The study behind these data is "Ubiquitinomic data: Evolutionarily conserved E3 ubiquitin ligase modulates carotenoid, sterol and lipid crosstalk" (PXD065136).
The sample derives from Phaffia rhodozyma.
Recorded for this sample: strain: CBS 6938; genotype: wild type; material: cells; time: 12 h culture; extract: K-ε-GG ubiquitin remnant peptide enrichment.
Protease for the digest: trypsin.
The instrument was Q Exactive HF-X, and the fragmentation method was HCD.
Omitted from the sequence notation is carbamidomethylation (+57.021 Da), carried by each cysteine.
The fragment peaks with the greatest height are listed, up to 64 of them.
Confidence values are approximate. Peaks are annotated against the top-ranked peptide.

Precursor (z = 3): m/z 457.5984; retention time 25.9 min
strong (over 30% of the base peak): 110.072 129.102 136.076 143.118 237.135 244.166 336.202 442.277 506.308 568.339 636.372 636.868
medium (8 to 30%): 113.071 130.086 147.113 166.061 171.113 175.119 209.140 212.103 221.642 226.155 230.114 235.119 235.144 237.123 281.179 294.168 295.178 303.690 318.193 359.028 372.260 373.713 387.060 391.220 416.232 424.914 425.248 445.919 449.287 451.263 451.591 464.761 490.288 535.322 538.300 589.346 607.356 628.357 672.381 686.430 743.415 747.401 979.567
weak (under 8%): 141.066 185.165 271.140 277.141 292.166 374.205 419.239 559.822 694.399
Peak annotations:
immonium H: 110.072
y1-H2O: 129.102
y1-NH3: 130.086
immonium Y: 136.076
y1: 147.113
a2: 209.140
y2-H2O: 226.155
b2: 237.135
y2: 244.166
b6-H2O++: 295.178
b3-H2O: 318.193
b3: 336.202
y3: 372.260
y6-H2O++: 373.713
y6-NH3++: 374.205
b4: 449.287
prec-H2O+++: 451.591
b5: 506.308
y4: 535.322
b6-H2O: 589.346
b6: 607.356
y5: 636.372
y6-NH3: 747.401
Best hit: HVVLGTQTYKPK - 99%
Modifications: none
Chemical formula: C63H103N17O17
Calculated monoisotopic mass: 1369.7718 Da
Species: Phaffia rhodozyma
Order not fixed by the main ion series: H1-V2